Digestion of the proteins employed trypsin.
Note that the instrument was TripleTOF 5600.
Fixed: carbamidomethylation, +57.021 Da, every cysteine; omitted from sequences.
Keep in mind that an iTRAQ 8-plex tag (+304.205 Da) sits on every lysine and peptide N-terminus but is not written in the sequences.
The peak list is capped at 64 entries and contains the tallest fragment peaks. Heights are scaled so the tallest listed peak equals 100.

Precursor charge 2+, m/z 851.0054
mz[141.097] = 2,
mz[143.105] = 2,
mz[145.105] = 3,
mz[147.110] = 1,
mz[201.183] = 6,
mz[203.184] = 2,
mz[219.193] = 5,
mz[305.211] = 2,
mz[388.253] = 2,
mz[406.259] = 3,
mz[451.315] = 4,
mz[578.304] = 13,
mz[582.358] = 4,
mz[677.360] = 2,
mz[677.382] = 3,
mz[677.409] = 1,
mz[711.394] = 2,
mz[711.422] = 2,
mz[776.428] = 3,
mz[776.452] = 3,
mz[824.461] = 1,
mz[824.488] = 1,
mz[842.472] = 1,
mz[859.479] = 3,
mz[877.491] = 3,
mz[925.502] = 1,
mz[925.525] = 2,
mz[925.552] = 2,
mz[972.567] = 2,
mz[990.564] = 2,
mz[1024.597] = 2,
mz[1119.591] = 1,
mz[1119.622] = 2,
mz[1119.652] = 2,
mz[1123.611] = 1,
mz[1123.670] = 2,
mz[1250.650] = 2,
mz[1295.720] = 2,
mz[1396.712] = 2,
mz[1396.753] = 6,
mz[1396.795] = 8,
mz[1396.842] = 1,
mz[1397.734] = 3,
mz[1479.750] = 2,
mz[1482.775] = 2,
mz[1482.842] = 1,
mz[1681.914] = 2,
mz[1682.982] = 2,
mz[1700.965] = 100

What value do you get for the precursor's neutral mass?
Mass (neutral) 1699.996 Da, computed as (m/z − 1.00728) × 2.

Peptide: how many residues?
10 residues in total.

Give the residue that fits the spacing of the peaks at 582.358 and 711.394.
The spacing comes out at 129.036. That corresponds to glutamate (E), residue mass 129.043.

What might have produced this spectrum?
TGDVVTIEMK
Conf.: almost certain, 99%
Other possibilities: none

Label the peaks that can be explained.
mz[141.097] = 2 n/a,
mz[143.105] = 2 n/a,
mz[145.105] = 3 n/a,
mz[147.110] = 1 n/a,
mz[201.183] = 6 n/a,
mz[203.184] = 2 n/a,
mz[219.193] = 5 n/a,
mz[305.211] = 2 intact tag,
mz[388.253] = 2 n/a,
mz[406.259] = 3 b1+,
mz[451.315] = 4 y1+,
mz[578.304] = 13 b3+,
mz[582.358] = 4 y2+,
mz[677.360] = 2 n/a,
mz[677.382] = 3 b4+,
mz[677.409] = 1 n/a,
mz[711.394] = 2 y3+,
mz[711.422] = 2 n/a,
mz[776.428] = 3 n/a,
mz[776.452] = 3 b5+,
mz[824.461] = 1 n/a,
mz[824.488] = 1 y4+,
mz[842.472] = 1 precursor-NH3++,
mz[859.479] = 3 b6-H2O+,
mz[877.491] = 3 b6+,
mz[925.502] = 1 n/a,
mz[925.525] = 2 y5+,
mz[925.552] = 2 n/a,
mz[972.567] = 2 b7-H2O+,
mz[990.564] = 2 b7+,
mz[1024.597] = 2 y6+,
mz[1119.591] = 1 n/a,
mz[1119.622] = 2 b8+,
mz[1119.652] = 2 n/a,
mz[1123.611] = 1 n/a,
mz[1123.670] = 2 y7+,
mz[1250.650] = 2 b9+,
mz[1295.720] = 2 y9+,
mz[1396.712] = 2 n/a,
mz[1396.753] = 6 n/a,
mz[1396.795] = 8 n/a,
mz[1396.842] = 1 n/a,
mz[1397.734] = 3 n/a,
mz[1479.750] = 2 n/a,
mz[1482.775] = 2 n/a,
mz[1482.842] = 1 n/a,
mz[1681.914] = 2 n/a,
mz[1682.982] = 2 n/a,
mz[1700.965] = 100 precursor+

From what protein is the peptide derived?
3-isopropylmalate dehydratase (Ahy_A09g046633, A0A445BQI5), residues 204 to 213.

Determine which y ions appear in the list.
y1, y2, y3, y4, y5, y6, y7 and y9.